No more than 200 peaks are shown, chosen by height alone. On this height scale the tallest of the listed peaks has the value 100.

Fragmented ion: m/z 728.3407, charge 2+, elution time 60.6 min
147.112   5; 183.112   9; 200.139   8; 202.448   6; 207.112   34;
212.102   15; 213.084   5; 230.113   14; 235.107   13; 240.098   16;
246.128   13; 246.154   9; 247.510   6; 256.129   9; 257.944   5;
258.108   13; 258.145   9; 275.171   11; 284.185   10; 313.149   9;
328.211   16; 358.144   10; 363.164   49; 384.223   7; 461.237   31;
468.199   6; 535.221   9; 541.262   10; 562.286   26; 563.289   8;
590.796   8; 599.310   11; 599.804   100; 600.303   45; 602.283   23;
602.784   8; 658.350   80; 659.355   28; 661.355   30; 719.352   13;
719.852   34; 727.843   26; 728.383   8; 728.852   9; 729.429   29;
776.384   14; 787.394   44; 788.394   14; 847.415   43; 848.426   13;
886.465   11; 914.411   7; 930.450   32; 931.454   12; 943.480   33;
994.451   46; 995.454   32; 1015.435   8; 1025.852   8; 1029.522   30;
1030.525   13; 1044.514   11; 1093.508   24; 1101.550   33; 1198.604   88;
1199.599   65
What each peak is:
y1 147.112
a2 207.112
b2 235.107
y2-NH3 258.145
y2 275.171
b3 363.164
y4 461.237
y5 562.286
y5 iso1 563.289
y11-H2O²⁺ 602.283
y11-H2O²⁺ iso1 602.784
y6 661.355
y7 776.384
y8 847.415
y8 iso1 848.426
y9-CH4SO 930.450
b9-CH4SO 931.454
y9 994.451
y9 iso1 995.454
y10-CH4SO 1029.522
y10-CH4SO iso1 1030.525
y10 1093.508
Top candidate: YAQVM[Oxidation]ADVTGEQK
ID confidence: very strong
Next best: n/a
Modified residues: oxidation on M5 | Monoisotopic mass: 1454.6711 Da | Precursor error: -3.0 ppm | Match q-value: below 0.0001 | Neutral mass: 1454.667 Da | Residues the ladder does not order: Y1-A2, G10-E11
Looks chimeric with: QEPGTGVEPTEVGR/2 at m/z 728.36, with b2 258.108, y6 658.350, y7 787.394, y8 886.465, y9 943.480, y11 1101.550, y12 1198.604

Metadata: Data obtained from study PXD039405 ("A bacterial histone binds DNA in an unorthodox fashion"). Conditions of this sample: organism: Bdellovibrio bacteriovorus; material: cells; extract: whole cell extract; method: Q Exactive, HCD, 120 min gradient. Proteolytic enzyme: trypsin. Fragmentation was done with HCD.